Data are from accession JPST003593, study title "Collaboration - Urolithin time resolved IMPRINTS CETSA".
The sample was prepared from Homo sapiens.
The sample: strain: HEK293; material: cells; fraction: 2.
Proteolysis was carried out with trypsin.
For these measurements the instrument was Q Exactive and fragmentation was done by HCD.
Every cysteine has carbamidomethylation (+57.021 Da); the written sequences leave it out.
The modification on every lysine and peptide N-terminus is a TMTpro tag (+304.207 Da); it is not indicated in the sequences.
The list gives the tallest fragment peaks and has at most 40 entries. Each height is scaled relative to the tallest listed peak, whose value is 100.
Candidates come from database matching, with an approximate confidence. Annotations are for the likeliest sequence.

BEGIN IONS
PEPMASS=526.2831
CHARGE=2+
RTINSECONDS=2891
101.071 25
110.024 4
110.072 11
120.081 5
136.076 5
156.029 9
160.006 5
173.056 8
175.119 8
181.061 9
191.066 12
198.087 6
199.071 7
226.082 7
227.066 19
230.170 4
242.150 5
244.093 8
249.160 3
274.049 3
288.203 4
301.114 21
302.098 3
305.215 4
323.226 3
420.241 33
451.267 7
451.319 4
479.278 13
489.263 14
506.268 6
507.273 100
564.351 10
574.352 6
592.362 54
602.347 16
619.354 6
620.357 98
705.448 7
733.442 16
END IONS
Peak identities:
y_2	191.066
b_1	420.241
b_2	507.273
b_3	620.357
b_4	733.442
y_2-H2O	173.056
y_3-H2O	301.114
y_3-NH3	302.098
b_2-H2O	489.263
b_3-H2O	602.347
a_2	479.278
a_3	592.362
a_4	705.448
internal LQ	242.150
internal QD	244.093
immonium Q	101.071
intact tag	305.215
Proposed peptides:
  DSLLQDG: highly likely, 95%
Theoretical neutral mass: 1050.5518 Da; Precursor mass error: -0.1 ppm; Backbone bonds with an ion: 5 of 6; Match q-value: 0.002; Species: Homo sapiens; Measured neutral mass: 1050.552 Da; Termini: one end was not made by the enzyme; Residues the ladder does not order: D6-G7